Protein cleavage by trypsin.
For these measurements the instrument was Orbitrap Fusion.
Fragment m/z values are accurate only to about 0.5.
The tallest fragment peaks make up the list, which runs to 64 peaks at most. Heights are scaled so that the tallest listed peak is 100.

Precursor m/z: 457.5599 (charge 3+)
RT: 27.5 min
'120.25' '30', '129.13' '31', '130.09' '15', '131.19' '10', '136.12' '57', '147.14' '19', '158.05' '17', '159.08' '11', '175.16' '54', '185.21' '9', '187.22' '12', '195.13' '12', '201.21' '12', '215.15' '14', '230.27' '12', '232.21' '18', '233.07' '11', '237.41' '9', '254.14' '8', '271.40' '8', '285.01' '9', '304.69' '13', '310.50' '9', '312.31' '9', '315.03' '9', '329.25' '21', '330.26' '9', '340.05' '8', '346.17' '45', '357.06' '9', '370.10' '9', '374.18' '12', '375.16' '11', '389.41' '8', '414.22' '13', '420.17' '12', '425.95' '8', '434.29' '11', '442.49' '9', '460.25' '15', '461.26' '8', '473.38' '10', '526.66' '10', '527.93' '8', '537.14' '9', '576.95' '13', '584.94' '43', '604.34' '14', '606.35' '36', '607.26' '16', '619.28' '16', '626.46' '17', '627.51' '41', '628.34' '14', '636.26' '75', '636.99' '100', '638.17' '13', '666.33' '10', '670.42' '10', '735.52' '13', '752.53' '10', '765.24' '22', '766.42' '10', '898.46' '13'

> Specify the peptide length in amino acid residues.
Length: 11 residues.

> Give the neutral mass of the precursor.
1369.658 Da, calculated as (m/z − 1.00728) × 3.

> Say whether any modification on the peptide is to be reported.
The answer is no.

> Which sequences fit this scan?
  VCNRYEFLNGR | 99%

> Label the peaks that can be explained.
175.16 y1; 232.21 y2; 346.17 y3; 230.27 y4^2; 606.35 y5; 898.46 y7; 527.93 y8^2; 584.94 y9^2; 158.05 y1-NH3; 215.15 y2-NH3; 627.51 y10-H2O^2; 636.26 b5 or y10^2; 120.25 F immonium; 136.12 Y immonium; 607.26 y5 M+1